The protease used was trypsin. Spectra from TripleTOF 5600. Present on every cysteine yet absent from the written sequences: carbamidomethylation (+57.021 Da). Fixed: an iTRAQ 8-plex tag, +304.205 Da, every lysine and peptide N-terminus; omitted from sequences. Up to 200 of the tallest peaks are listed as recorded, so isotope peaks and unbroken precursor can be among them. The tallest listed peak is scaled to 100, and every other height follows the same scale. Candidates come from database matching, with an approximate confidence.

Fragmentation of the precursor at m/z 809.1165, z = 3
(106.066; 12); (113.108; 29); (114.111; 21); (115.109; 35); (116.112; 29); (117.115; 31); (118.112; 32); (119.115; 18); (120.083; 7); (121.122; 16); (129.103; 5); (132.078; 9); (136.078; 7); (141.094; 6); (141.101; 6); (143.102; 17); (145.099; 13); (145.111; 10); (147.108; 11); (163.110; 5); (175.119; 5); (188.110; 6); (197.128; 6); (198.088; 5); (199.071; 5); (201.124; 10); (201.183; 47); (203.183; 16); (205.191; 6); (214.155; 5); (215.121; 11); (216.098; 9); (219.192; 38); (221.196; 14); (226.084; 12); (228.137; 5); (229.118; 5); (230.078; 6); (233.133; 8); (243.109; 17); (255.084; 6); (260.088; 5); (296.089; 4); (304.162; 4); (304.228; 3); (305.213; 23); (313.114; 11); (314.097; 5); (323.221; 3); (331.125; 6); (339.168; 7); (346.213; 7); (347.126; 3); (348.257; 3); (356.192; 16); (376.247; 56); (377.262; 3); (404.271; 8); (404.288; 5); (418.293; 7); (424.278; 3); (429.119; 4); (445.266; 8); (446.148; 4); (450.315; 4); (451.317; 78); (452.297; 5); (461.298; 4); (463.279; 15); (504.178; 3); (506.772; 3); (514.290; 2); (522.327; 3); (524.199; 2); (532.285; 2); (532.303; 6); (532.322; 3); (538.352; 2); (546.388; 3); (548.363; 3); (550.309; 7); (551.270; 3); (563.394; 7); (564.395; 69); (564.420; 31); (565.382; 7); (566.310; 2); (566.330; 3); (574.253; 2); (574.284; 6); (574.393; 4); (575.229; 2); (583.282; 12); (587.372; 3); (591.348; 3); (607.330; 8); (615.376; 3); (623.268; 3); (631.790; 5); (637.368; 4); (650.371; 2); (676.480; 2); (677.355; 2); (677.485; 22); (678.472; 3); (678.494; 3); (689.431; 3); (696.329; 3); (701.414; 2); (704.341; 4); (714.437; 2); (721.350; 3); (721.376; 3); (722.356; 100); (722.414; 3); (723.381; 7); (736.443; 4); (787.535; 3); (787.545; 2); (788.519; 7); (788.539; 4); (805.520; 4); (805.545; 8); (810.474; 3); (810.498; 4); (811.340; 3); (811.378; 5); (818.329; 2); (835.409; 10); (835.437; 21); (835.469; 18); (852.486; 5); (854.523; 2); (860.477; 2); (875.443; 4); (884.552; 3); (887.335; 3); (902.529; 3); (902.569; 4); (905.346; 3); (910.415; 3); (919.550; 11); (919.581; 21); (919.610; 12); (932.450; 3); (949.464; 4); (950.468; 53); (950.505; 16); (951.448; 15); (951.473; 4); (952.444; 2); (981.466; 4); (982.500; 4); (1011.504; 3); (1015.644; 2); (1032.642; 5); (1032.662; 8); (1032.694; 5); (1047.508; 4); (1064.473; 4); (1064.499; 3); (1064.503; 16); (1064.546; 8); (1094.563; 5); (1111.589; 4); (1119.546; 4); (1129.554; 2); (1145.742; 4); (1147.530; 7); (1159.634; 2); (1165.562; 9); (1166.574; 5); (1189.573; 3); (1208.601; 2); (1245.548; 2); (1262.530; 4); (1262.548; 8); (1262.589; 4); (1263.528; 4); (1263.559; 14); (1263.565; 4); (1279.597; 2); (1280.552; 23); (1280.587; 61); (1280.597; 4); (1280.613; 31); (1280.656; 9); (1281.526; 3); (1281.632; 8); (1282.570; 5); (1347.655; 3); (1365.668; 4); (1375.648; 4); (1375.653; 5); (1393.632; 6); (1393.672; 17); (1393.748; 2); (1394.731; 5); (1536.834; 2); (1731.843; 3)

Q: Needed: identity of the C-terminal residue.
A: K = lysine.

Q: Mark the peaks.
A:
722.356  b5
451.317  y1
564.395  y2
1280.587  b10
376.247  b1
950.468  b7
115.109  tag reporter
118.112  tag reporter
117.115  tag reporter
113.108  tag reporter
116.112  tag reporter
677.485  y3
114.111  tag reporter
835.437  b6
919.581  y5
119.115  tag reporter
1393.672  b11
243.109  internal NQ
121.122  tag reporter
1064.503  b8
356.192  internal INQ
463.279  b2
1263.559  b10-17
313.114  internal DNT-18
216.098  internal NT
1165.562  b9
607.330  b4
1032.662  y6
805.545  y4
445.266  b2-18
550.309  b3
1147.530  b9-18
788.519  y4-17
331.125  internal DNT
532.303  b3-18
229.118  internal DL
260.088  internal SGD
1375.653  b11-18
852.486  y12^2
1166.574  b9 13C
902.569  y5-17
951.473  b7 13C
1262.589  b10-18
704.341  b5-18
446.148  internal DNTD
1365.668  a11
1145.742  y7
348.257  a1
678.494  y3 13C
932.450  b7-18
1731.843  b14-17
546.388  y2-18
1015.644  y6-17

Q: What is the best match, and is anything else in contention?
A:
1. ASSGDLDNTDIINQILK (secure, 99%)

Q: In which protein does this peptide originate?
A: oligopeptidase A (Ahy_A03g011221, A0A445DQ26), residues 294 to 310 (not unique: other genes encoding it, 1).

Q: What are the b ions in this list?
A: b1, b2, b3, b4, b5, b6, b7, b8, b9, b10 and b11.

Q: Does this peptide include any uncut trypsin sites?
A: Missed sites: 0.

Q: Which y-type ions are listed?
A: y1, y2, y3, y4, y5, y6, y7 and y12.